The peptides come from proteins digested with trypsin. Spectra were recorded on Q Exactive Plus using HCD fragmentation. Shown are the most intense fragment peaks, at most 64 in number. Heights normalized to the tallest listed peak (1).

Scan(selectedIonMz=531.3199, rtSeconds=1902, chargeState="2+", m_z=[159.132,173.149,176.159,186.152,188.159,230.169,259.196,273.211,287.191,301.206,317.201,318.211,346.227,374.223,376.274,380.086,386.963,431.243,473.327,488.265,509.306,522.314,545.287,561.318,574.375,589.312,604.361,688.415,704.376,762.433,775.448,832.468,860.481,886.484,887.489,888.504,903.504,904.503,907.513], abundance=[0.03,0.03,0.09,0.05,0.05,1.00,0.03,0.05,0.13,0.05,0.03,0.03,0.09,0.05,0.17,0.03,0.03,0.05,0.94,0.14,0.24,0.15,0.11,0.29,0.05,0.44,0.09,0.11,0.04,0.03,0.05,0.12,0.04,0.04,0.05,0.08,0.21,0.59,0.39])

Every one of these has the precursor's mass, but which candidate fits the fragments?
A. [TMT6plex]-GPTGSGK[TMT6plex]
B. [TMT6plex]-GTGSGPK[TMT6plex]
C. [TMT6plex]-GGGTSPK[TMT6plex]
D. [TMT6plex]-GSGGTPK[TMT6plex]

Answer: D

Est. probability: 0.99
Annotated peaks:
376.274: y1
473.327: y2
574.375: y3
688.415: y5
775.448: y6
287.191: b1
374.223: b2
431.243: b3
488.265: b4
589.312: b5
259.196: a1
346.227: a2
561.318: a5
522.314: p-H2O 2+
230.169: cleaved tag